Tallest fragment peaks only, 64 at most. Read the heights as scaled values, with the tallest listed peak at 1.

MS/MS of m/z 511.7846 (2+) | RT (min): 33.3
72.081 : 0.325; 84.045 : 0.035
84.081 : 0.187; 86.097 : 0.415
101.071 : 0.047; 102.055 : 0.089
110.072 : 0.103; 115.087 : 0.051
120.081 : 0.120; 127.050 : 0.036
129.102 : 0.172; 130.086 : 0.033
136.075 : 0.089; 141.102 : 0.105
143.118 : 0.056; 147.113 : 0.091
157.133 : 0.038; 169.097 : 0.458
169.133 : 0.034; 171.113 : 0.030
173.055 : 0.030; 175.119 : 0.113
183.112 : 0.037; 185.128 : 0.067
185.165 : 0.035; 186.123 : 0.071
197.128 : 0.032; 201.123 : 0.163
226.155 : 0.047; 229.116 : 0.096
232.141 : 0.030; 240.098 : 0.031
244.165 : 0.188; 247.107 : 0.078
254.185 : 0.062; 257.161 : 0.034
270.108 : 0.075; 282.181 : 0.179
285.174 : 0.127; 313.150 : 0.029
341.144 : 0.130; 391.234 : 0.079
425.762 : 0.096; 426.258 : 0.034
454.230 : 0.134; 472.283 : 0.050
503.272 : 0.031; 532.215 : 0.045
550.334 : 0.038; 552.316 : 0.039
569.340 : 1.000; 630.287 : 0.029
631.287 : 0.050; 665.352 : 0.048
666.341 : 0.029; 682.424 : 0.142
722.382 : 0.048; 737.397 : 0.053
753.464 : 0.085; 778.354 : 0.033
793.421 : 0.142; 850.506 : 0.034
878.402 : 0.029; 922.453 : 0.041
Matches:
#1 GDPALPPVTR | 99%
Mods: none
Matched intensity: 61%
Source protein: 2-octaprenylphenol hydroxylase (Pden_4510, A1BAN0)
Protein positions: 54-63
Neutral mass: 1021.555 Da
Order taken from the database: G1-D2, P7-T9
Fragment ions: 175.119 -> y1, 472.283 -> y4, 569.340 -> y5, 285.174 -> y5++, 682.424 -> y6, 753.464 -> y7, 850.506 -> y8, 425.762 -> y8++, 173.055 -> b2, 270.108 -> b3, 341.144 -> b4, 454.230 -> b5, 552.316 -> y5-NH3, 313.150 -> a4, 503.272 -> precursor-NH3++, 141.102 -> internal PA-CO, 157.133 -> internal AL-CO, 169.097 -> internal PA, 169.133 -> internal PV-CO, 183.112 -> internal VT-H2O, 185.128 -> internal AL, 197.128 -> internal PV, 201.123 -> internal VT, 282.181 -> internal PAL, 72.081 -> immonium V, 86.097 -> immonium L/I

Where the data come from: The biological source of the sample is Paracoccus denitrificans SD1. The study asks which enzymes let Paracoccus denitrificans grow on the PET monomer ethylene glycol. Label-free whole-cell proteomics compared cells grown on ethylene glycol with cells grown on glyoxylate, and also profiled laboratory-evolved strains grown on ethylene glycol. Recorded for this sample: material: cells. The peptides result from digestion with trypsin. Recorded with HCD fragmentation (instrument: Orbitrap Exploris 480).